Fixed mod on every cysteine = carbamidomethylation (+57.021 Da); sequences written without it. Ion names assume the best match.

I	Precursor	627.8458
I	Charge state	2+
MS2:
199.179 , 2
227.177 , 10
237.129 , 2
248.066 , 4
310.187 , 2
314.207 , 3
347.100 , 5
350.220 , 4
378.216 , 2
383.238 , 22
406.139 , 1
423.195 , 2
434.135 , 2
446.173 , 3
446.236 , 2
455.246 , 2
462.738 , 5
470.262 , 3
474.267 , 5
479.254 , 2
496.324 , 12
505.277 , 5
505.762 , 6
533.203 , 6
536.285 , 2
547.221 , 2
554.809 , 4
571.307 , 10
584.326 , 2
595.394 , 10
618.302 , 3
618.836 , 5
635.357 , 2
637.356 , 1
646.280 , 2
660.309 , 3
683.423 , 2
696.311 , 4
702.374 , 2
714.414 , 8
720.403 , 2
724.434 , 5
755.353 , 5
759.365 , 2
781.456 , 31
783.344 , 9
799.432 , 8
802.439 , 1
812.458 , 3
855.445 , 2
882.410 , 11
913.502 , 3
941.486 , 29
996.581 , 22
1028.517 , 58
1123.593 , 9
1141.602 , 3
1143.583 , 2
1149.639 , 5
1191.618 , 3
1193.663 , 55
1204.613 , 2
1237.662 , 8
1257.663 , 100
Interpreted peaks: 383.238 is y3+ +HVK; 496.324 is y4+ +I; 595.394 is y5+ +V; 724.434 is y6+ +E; 781.456 is y7+ +G; 941.486 is y8+ +C; 1028.517 is y9+ +S; 1141.602 is y10+ +L; 571.307 is y10++; 227.177 is b2+ +IL; 314.207 is b3+ +S; 759.365 is b7+; 462.738 is y8-NH3++; 505.762 is y9-H2O++; 1123.593 is y10-H2O+; 199.179 is a2+; 618.836 is prec-H2O++; 347.100 is internal CGE; 350.220 is internal VIH; 434.135 is internal SCGE; 446.173 is internal CGEV
Possible identities:
- ILSCGEVIHVK (0.99)
PTMs: only the fixed ones | Formula: C55H95N15O16S | Calculated mass: 1253.6802 Da | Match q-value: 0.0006 | Source protein: Inorganic pyrophosphatase 2, mitochondrial (PPA2, Q9H2U2) | Position in protein: 177-187 | Measured neutral mass: 1253.677 Da

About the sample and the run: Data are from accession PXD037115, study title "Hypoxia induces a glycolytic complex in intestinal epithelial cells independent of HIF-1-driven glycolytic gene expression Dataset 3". Species: Homo sapiens. The sample: strain: Caco-2; material: cells. Protease used: trypsin. Acquisition instrument: Q Exactive. Note that fragments of known charge are reported as if singly charged.